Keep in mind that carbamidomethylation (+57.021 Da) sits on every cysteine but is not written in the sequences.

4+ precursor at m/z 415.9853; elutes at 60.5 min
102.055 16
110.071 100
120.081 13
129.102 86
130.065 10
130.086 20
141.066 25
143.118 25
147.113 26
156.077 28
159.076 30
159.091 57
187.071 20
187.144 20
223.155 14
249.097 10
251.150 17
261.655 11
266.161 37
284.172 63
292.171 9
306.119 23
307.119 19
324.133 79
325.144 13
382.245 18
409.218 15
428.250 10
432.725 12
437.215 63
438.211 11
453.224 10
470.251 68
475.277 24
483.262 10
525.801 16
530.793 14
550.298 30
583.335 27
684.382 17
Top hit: GEHIIKEGLTLWHK [confident]
Formula: C77H121N21O20
Theoretical neutral mass: 1659.9097 Da
Measured neutral mass: 1659.912 Da
Stretches of unproven order: G1-E2, K6-L9
Peak labels: 102.06 is imm(E), 110.07 is imm(H), 129.10 is y1-H2O, 130.09 is y1-NH3, 147.11 is y1, 159.08 is a2, 159.09 is imm(W), 187.07 is b2, 223.16 is internal HI-CO, 251.15 is internal HI, 266.16 is y2-H2O, 284.17 is y2, 292.17 is y4²⁺, 306.12 is b3-H2O, 324.13 is b3, 409.22 is a4, 428.25 is internal IKEG, 437.22 is b4, 453.22 is y3-NH3, 470.25 is y3, 483.26 is y8-H2O²⁺, 530.79 is b10-H2O²⁺, 550.30 is b5, 583.34 is y4, 684.38 is y5

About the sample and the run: Sample origin: Homo sapiens. Sample details: material: ejaculated spermatozoa. Fragment ions were generated by HCD.